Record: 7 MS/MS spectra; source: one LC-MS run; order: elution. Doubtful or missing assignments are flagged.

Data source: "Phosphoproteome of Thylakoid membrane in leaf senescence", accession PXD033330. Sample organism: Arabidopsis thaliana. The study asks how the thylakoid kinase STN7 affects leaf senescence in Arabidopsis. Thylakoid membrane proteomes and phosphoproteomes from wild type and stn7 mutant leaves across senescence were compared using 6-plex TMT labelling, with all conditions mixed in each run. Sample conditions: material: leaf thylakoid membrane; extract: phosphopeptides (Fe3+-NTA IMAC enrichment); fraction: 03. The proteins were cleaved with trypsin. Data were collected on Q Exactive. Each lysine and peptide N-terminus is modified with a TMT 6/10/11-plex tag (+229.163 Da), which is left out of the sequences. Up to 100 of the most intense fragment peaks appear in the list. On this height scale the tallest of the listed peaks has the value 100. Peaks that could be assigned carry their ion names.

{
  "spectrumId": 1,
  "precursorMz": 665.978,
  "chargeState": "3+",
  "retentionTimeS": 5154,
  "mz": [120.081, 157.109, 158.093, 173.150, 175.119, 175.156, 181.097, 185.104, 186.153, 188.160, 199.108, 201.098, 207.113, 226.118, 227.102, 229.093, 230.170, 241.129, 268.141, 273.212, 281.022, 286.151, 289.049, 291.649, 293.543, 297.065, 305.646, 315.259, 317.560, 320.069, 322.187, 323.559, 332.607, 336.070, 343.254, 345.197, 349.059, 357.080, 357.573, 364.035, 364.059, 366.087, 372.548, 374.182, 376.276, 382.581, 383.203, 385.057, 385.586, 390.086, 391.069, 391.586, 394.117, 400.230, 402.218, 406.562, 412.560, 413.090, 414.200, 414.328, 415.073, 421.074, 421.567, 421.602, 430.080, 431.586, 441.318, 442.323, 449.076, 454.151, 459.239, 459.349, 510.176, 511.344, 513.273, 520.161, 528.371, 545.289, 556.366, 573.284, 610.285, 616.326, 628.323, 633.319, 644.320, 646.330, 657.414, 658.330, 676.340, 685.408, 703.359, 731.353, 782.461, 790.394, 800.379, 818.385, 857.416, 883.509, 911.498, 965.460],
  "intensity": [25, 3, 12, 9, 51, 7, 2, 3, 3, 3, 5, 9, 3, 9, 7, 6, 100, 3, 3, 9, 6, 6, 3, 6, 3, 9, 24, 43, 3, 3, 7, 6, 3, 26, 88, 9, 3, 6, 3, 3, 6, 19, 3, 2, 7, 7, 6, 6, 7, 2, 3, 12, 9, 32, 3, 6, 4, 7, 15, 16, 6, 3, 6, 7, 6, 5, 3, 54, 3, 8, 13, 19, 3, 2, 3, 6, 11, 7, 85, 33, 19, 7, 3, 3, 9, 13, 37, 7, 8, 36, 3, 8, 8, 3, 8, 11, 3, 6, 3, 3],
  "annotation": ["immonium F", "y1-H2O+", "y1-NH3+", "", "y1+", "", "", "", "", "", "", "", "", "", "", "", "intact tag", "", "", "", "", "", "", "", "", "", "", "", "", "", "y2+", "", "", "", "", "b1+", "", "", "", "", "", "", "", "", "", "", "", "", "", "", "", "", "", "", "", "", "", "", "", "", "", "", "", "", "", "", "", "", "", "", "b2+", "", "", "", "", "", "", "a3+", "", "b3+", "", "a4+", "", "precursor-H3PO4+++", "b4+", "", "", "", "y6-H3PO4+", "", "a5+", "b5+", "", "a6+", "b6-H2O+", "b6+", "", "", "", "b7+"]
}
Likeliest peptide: DNNASSFTRPTS[+79.9663]SFR (about even); else DNNASSFTRPT[+79.9663]SSFR (less likely); else DNNASSFTRPTSS[+79.9663]FR (less likely)

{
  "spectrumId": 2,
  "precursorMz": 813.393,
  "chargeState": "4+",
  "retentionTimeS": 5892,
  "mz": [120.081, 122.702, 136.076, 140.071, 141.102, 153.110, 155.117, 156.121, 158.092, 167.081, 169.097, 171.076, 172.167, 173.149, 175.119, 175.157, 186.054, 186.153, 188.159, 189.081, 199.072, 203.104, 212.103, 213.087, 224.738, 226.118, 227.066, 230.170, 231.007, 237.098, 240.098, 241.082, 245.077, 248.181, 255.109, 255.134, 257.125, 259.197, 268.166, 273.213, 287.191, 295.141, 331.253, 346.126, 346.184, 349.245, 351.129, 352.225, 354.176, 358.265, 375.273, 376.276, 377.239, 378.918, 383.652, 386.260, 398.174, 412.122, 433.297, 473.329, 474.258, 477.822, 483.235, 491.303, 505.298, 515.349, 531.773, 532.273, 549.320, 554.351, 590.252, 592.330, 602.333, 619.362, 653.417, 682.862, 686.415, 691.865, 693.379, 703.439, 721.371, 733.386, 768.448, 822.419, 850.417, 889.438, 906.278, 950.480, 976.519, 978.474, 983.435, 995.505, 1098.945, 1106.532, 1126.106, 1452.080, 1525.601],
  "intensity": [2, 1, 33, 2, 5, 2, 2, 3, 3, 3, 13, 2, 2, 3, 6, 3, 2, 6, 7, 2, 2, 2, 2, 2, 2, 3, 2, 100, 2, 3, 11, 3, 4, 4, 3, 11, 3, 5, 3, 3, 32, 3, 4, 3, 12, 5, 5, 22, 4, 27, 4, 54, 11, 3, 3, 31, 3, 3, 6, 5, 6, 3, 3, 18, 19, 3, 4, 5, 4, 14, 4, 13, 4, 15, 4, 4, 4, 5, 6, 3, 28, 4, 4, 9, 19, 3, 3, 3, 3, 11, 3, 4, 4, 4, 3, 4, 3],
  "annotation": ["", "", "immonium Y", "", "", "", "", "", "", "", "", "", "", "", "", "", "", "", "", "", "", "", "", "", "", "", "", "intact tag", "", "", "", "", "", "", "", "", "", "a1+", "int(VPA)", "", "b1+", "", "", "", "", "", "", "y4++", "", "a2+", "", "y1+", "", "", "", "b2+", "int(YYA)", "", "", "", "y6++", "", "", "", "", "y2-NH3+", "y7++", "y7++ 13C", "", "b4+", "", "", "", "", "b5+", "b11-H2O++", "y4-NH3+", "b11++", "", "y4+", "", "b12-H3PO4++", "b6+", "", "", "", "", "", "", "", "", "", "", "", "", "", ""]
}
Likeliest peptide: GVPAVDRQNSET[+79.9663]LYYADDEDGNRK (about even); else GVPAVDRQNS[+79.9663]ETLYYADDEDGNRK (about even)
Likely interfering peptide: FQSEEQQQTEDELQDK, 3+, precursor 814.07. Ions: 491.303 y2+; 505.298 b2+; 592.330 b3+; 619.362 y3+; 721.371 b4+; 850.417 b5+; 976.519 y6+; 978.474 b6+; 1106.532 b7+

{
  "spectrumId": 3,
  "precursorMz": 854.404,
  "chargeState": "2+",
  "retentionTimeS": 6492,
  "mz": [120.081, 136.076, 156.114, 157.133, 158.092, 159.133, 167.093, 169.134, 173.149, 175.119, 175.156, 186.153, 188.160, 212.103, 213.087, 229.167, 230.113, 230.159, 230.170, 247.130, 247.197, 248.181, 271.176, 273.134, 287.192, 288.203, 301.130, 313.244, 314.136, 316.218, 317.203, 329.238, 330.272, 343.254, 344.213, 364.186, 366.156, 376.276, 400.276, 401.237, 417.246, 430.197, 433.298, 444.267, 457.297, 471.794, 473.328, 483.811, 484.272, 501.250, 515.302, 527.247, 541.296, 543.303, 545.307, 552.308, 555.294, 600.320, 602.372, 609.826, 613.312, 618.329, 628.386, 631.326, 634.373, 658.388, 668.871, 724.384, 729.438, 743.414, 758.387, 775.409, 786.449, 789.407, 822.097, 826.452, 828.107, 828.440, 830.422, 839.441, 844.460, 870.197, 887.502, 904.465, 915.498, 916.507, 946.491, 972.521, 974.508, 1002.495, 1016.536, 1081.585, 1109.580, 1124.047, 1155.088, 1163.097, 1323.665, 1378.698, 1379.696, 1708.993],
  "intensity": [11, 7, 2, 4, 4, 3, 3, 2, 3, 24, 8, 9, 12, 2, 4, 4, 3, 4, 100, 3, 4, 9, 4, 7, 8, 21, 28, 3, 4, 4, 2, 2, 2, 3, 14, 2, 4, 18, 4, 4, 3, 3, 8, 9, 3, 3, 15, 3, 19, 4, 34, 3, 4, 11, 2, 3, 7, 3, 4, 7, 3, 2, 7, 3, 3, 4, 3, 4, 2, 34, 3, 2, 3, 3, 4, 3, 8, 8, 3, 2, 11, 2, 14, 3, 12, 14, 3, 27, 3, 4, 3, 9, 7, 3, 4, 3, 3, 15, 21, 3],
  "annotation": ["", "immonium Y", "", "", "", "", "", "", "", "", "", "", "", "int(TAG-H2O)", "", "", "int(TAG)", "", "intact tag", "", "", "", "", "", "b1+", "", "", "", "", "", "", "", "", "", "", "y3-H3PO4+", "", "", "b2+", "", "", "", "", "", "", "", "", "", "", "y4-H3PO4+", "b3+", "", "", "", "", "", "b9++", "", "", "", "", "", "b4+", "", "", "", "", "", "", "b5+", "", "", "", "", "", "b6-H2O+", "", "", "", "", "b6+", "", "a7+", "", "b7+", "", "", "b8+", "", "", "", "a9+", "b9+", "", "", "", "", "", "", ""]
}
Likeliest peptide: GLDIDTAGHHYT[+79.9663]V (almost certain)
Monoisotopic mass: 1706.7868 Da
Bond coverage: 9 of 12

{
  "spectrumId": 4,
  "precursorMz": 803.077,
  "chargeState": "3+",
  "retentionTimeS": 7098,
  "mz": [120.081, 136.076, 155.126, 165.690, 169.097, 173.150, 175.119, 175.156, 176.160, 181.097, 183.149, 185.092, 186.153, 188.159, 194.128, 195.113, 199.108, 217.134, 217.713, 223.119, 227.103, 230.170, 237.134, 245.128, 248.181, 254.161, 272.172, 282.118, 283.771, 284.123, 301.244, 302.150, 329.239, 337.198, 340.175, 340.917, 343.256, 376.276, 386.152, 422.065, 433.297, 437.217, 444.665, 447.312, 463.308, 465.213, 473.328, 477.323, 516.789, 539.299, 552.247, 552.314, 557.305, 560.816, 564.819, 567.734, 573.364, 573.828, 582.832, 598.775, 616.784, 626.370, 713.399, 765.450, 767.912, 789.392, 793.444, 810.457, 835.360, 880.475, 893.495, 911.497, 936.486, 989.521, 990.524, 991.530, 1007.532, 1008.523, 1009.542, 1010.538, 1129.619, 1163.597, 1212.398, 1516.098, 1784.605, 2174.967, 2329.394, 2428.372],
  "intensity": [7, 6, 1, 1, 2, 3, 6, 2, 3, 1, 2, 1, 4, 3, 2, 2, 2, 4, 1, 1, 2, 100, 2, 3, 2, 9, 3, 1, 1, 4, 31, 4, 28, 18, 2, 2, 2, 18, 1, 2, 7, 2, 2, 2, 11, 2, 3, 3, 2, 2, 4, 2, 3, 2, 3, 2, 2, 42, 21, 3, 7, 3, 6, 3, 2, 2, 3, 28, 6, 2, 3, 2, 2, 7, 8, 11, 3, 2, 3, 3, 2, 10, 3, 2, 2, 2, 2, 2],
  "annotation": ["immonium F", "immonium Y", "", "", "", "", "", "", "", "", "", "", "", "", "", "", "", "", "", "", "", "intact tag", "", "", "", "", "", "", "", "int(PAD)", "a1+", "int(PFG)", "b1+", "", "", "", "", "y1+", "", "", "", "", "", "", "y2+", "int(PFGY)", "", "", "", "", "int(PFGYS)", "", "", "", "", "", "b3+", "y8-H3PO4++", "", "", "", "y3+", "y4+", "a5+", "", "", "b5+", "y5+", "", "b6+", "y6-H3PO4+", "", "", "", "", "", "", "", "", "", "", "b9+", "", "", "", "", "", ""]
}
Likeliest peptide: VPFGYSPADPRT[+79.9663]PSYSK (highly likely)
Monoisotopic mass: 2406.2027 Da
Bond coverage: 10 of 16

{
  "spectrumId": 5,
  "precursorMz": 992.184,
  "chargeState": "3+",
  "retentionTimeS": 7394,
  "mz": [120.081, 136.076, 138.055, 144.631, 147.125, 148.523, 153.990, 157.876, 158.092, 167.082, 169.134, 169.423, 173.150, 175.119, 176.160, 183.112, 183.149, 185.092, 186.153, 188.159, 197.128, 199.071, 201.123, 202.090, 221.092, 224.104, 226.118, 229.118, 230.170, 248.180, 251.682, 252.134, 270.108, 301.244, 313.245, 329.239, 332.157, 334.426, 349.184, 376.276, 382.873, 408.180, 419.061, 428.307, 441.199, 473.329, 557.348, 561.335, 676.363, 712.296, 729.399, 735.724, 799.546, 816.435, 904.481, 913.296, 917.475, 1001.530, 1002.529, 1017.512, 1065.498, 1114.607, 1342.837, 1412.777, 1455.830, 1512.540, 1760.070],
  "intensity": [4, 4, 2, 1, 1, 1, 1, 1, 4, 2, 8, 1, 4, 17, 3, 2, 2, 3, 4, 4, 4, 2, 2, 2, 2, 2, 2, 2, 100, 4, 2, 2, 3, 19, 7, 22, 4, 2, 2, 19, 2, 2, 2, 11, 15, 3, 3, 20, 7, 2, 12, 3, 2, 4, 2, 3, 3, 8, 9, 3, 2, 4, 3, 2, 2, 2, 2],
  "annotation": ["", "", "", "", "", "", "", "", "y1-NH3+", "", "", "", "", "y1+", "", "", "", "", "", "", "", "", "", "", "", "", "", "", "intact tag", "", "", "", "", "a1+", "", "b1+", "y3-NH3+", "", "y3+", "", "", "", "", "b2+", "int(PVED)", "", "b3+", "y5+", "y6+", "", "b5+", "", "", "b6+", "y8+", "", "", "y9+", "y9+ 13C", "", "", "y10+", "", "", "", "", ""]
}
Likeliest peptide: VVEGDSAEEDENKLPVEDIVSSR (almost certain)
Monoisotopic mass: 2973.5184 Da
Bond coverage: 12 of 22

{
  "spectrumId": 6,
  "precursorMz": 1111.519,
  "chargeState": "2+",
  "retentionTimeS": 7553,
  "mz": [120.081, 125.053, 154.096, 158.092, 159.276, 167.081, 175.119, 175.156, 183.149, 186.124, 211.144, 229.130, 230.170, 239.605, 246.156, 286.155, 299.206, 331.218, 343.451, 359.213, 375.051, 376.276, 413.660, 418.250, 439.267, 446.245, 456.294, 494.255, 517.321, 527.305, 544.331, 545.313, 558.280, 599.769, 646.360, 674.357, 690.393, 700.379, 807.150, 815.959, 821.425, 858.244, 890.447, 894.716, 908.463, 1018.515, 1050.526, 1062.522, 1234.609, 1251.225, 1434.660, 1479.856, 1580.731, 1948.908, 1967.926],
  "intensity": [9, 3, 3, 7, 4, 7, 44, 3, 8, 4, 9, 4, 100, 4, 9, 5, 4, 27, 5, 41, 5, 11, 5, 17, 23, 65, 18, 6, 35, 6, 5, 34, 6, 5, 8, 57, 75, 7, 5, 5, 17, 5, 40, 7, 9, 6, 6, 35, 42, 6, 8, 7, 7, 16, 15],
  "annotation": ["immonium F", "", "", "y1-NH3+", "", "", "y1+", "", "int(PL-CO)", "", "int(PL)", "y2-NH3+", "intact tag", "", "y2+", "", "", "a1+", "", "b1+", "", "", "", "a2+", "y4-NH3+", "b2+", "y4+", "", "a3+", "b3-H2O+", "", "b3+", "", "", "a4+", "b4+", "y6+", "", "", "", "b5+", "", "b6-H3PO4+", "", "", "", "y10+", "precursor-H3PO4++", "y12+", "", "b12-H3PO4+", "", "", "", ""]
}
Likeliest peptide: ESVEFS[+79.9663]PSSASDFSPLAR (almost certain)
Monoisotopic mass: 2221.0143 Da
Bond coverage: 11 of 17

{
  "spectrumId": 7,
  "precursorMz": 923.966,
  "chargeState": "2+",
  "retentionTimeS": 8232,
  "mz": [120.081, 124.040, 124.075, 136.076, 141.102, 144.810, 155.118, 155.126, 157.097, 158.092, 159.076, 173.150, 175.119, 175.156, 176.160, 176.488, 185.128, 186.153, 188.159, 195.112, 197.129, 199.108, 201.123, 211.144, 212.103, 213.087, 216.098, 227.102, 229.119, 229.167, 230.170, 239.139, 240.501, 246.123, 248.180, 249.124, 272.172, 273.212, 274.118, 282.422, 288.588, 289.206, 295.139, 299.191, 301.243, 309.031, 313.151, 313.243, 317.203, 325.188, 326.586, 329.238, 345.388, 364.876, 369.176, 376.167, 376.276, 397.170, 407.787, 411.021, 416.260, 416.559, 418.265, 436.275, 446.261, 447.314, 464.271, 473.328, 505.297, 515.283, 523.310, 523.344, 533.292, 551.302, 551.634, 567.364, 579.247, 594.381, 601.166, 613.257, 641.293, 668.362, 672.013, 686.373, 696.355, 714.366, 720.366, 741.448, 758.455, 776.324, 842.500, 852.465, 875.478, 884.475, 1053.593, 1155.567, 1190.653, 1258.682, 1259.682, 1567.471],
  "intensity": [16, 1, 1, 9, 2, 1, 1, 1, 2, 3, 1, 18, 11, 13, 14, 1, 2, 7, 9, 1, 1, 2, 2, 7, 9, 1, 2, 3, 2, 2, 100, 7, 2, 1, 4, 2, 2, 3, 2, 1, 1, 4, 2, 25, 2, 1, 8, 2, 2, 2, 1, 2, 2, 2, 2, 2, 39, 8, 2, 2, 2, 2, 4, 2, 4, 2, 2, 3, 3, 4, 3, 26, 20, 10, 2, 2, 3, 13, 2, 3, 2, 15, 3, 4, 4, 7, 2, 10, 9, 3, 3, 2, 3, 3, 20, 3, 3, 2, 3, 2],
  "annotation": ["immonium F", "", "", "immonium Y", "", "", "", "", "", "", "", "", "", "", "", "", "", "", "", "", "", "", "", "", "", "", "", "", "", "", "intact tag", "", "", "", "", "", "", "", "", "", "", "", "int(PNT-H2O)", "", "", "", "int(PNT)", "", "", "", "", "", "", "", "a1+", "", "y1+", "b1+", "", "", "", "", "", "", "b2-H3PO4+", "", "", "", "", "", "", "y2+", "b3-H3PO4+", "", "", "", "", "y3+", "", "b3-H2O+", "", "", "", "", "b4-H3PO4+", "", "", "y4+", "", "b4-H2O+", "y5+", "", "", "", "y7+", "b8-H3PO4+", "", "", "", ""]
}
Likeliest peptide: S[+79.9663]FSYPNTFAFK (highly likely); else SFS[+79.9663]YPNTFAFK (less likely)
Monoisotopic mass: 1845.9108 Da
Bond coverage: 7 of 10